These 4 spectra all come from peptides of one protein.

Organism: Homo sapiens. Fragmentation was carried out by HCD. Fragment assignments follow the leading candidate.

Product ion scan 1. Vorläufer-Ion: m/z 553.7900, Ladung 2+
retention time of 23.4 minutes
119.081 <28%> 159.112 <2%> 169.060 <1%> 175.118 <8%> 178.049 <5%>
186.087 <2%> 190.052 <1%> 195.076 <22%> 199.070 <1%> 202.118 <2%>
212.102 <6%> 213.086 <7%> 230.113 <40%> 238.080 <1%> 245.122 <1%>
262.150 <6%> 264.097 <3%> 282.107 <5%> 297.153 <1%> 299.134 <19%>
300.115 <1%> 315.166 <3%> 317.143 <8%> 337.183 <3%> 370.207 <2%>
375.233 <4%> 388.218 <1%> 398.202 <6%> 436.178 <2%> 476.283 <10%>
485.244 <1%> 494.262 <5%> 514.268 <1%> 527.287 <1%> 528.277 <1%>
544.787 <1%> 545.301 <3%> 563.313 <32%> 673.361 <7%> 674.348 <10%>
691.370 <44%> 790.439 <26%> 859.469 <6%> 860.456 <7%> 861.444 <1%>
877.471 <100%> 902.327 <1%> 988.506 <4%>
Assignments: 175.118 is y1 +R; 262.150 is y2 +S; 375.233 is y3 +I; 476.283 is y4 +T; 563.313 is y5 +S; 691.370 is y6 +Q; 790.439 is y7 +V; 877.471 is y8 +S; 230.113 is b2 +TQ; 317.143 is b3 +S; 245.122 is y2-NH3; 545.301 is y5-H2O; 673.361 is y6-H2O; 674.348 is y6-NH3; 337.183 is y6-H2O 2+; 988.506 is y9-NH3; 494.262 is y9-H2O 2+; 212.102 is b2-H2O; 213.086 is b2-NH3; 299.134 is b3-H2O; 300.115 is b3-NH3; 398.202 is b4-H2O; 202.118 is a2; 544.787 is precursor-H2O 2+; 297.153 is internal QSV-H2O; 315.166 is internal QSV
Top candidate: TQSVQSTISR (confidence 99%)

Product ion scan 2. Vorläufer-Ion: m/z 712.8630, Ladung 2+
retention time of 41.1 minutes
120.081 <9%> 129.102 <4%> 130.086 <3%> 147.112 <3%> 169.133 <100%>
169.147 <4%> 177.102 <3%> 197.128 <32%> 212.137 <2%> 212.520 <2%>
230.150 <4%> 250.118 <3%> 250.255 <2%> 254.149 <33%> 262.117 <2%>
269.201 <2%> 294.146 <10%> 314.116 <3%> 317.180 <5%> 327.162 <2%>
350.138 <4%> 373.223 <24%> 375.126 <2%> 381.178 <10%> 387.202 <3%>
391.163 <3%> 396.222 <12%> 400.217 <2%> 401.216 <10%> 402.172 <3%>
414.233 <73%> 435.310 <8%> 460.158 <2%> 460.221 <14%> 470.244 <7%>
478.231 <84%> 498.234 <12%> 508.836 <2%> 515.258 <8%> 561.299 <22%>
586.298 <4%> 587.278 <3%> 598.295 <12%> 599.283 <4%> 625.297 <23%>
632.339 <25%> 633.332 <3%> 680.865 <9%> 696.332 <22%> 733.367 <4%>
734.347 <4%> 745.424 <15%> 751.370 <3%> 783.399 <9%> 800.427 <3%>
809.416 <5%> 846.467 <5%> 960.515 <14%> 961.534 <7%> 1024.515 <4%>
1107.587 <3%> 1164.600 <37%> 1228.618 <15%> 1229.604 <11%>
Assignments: 147.112 is y1 +K; 294.146 is y2 +M[+15.9949]; 381.178 is y3 +S; 478.231 is y4 +P; 625.297 is y5 +F; 696.332 is y6 +A; 809.416 is y7 +L; 1024.515 is y9 +NT; 586.298 is y10 2+ +F; 197.128 is b2 +PV; 254.149 is b3 +G; 401.216 is b4 +F; 515.258 is b5 +N; 800.427 is b8 +TLA; 129.102 is y1-H2O; 130.086 is y1-NH3; 230.150 is y2-CH4SO; 317.180 is y3-CH4SO; 414.233 is y4-CH4SO; 460.221 is y4-H2O; 561.299 is y5-CH4SO; 632.339 is y6-CH4SO; 745.424 is y7-CH4SO; 846.467 is y8-CH4SO; 960.515 is y9-CH4SO; 1164.600 is y11-CH4SO; 498.234 is b5-NH3; 598.295 is b6-H2O; 599.283 is b6-NH3; 783.399 is b8-NH3; 169.133 is a2; 373.223 is a4; 680.865 is precursor-CH4SO 2+; 262.117 is internal FN; 400.217 is internal NTLA; 120.081 is imm F
Top candidate: PVGFNTLAFPSM[+15.9949]K (confidence 99%)

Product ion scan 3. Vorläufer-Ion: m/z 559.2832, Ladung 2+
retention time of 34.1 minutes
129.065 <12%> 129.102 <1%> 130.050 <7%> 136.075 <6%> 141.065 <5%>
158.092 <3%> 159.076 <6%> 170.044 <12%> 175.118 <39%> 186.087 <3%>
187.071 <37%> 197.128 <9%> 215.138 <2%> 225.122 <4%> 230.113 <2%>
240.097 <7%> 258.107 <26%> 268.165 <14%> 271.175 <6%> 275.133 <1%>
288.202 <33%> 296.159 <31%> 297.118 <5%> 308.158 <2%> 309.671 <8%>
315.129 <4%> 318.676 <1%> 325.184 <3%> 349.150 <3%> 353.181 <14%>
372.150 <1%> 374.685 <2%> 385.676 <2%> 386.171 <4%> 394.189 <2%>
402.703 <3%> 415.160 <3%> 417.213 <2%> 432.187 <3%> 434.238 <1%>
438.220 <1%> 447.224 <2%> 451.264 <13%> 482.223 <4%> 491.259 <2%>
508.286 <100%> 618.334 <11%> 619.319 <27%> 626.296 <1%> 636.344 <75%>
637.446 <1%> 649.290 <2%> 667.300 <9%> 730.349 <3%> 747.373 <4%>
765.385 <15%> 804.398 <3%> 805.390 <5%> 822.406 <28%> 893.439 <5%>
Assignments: 175.118 is y1 +R; 288.202 is y2 +I; 451.264 is y3 +Y; 508.286 is y4 +G; 636.344 is y5 +Q; 318.676 is y5 2+; 765.385 is y6 +E; 822.406 is y7 +G; 893.439 is y8 +A; 447.224 is y8 2+; 225.122 is b2 +[-17.0265]-QL; 296.159 is b3 +A; 353.181 is b4 +G; 482.223 is b5 +E; 667.300 is b7 +QG; 158.092 is y1-NH3; 271.175 is y2-NH3; 434.238 is y3-NH3; 491.259 is y4-NH3; 619.319 is y5-NH3; 747.373 is y6-H2O; 374.685 is y6-NH3 2+; 804.398 is y7-H2O; 402.703 is y7-H2O 2+; 438.220 is y8-H2O 2+; 649.290 is b7-H2O; 197.128 is a2; 268.165 is a3; 325.184 is a4; 129.065 is internal AG; 159.076 is internal GE-CO; 186.087 is internal QG; 187.071 is internal GE; 230.113 is internal EQ-CO; 240.097 is internal EQ-H2O; 258.107 is internal EQ; 297.118 is internal GEQ-H2O; 315.129 is internal GEQ; 349.150 is internal QGY; 372.150 is internal GEQG; 136.075 is imm Y
Top candidate: [-17.0265]-QLAGEQGYIR (confidence 99%)

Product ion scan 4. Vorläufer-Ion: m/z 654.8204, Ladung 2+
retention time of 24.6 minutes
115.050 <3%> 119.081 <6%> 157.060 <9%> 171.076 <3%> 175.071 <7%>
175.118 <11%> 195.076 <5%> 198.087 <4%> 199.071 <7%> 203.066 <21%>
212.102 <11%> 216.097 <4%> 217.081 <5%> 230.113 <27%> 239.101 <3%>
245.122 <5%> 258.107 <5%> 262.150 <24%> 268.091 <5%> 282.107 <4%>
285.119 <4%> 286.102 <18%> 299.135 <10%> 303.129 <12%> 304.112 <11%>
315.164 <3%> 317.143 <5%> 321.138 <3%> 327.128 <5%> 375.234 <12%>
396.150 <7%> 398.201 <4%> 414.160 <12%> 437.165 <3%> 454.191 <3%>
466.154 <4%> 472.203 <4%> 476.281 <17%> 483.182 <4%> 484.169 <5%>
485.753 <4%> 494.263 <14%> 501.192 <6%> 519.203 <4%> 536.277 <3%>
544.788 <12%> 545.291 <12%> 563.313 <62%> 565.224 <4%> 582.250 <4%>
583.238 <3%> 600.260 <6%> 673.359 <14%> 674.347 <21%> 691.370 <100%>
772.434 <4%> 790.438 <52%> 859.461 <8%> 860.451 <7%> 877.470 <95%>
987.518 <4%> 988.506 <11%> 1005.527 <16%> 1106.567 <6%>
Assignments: 175.118 is y1 +R; 262.150 is y2 +S; 375.234 is y3 +I; 476.281 is y4 +T; 563.313 is y5 +S; 691.370 is y6 +Q; 790.438 is y7 +V; 877.470 is y8 +S; 1005.527 is y9 +Q; 1106.567 is y10 +T; 203.066 is b2 +SD; 304.112 is b3 +T; 519.203 is b5 +QS; 245.122 is y2-NH3; 673.359 is y6-H2O; 674.347 is y6-NH3; 772.434 is y7-H2O; 859.461 is y8-H2O; 860.451 is y8-NH3; 987.518 is y9-H2O; 988.506 is y9-NH3; 494.263 is y9-H2O 2+; 544.788 is y10-H2O 2+; 286.102 is b3-H2O; 414.160 is b4-H2O; 501.192 is b5-H2O; 600.260 is b6-H2O; 175.071 is a2; 198.087 is internal QS-H2O; 199.071 is internal DT-H2O; 212.102 is internal TQ-H2O; 216.097 is internal QS; 217.081 is internal DT; 230.113 is internal TQ; 299.135 is internal TQS-H2O; 315.164 is internal QSV; 317.143 is internal TQS; 545.291 is y10-H2O 2+ M+1
Top candidate: SDTQSVQSTISR (confidence 99%)

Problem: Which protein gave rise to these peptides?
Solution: E3 ubiquitin-protein ligase pellino homolog 1 (PELI1, Q96FA3).

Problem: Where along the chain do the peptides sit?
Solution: SDTQSVQSTISR (125-136), TQSVQSTISR (127-136), PVGFNTLAFPSMK (283-295), QLAGEQGYIR (401-410).

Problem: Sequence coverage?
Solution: 8% of the protein: 35 of 418 residues.